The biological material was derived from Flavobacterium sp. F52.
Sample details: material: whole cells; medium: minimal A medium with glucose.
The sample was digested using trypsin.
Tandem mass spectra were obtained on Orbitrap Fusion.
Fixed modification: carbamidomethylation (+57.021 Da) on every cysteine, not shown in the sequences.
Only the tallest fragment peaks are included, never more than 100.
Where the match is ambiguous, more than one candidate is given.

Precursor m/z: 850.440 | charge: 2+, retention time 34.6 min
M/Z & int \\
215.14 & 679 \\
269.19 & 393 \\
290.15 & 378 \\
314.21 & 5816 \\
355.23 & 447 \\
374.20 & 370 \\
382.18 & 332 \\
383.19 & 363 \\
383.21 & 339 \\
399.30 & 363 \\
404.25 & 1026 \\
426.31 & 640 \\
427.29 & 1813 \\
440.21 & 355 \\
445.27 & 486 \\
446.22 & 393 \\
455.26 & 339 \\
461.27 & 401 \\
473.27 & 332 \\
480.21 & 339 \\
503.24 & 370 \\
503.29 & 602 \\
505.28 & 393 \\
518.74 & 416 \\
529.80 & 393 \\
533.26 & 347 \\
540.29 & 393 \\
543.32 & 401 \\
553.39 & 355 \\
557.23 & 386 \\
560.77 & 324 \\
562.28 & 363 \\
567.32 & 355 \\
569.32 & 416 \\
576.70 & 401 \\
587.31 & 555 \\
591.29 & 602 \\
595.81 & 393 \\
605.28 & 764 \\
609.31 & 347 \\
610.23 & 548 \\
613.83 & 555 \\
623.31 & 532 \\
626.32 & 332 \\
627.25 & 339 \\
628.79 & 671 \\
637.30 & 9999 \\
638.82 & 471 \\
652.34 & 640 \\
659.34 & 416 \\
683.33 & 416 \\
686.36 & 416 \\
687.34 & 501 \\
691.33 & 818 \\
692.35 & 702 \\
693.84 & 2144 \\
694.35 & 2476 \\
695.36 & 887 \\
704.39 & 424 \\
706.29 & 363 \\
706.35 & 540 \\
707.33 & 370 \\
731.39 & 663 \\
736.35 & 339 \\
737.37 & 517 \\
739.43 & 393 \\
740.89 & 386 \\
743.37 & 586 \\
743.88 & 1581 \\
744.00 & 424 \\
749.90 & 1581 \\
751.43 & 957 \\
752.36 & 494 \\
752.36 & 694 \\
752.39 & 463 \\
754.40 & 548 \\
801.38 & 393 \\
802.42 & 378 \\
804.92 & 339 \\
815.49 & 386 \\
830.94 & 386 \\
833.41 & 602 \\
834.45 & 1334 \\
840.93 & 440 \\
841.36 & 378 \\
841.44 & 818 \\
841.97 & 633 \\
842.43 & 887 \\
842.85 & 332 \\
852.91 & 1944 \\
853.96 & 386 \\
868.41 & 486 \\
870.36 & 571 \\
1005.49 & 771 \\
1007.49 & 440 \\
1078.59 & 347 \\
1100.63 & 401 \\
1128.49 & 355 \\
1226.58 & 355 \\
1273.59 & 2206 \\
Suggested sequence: TIVIPGNHDWYSGIK
Confidence: firm
PTMs: none | Molecular formula: C79H118N20O22 | Calculated mass: 1698.8730 Da | Observed mass: 1698.865 Da | Order taken from the database: T1-I2, P5-N7, D9-W10, S12-K15
Interpreted peaks:
404.25	y_4
567.32	y_5
868.41	y_7
1005.49	y_8
503.24	y_8++
1273.59	y_11
637.30	y_11++
693.84	y_12++
743.37	y_13++
215.14	b_2
314.21	b_3
427.29	b_4
628.79	y_11-NH3++
683.33	b_12-H2O++
841.44	prec-H2O++